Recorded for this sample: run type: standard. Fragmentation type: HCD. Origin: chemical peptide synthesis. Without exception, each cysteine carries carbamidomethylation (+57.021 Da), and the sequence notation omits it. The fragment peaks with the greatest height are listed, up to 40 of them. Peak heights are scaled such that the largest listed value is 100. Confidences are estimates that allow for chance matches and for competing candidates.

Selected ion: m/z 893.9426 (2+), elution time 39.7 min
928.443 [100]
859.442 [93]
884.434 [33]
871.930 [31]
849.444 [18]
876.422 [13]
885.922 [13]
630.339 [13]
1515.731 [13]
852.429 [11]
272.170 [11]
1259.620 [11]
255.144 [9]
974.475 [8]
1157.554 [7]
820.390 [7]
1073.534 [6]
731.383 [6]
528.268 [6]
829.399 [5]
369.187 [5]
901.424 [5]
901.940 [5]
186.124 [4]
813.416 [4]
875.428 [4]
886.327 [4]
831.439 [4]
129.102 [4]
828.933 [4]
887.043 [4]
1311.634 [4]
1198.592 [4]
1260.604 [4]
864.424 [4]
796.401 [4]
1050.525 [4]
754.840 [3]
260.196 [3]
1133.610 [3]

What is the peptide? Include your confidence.
GQWRWVDQTPFNPR
Reliability: 0.99

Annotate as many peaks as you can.
255.144 y2-NH3 | 272.170 y2 | 369.187 y3-NH3 | 528.268 b4 | 630.339 y5 | 731.383 y6 | 796.401 b6-NH3 | 813.416 b6 | 859.442 y7 | 928.443 b7 | 974.475 y8 | 1073.534 y9 | 1157.554 b9 | 1259.620 y10 | 1515.731 b12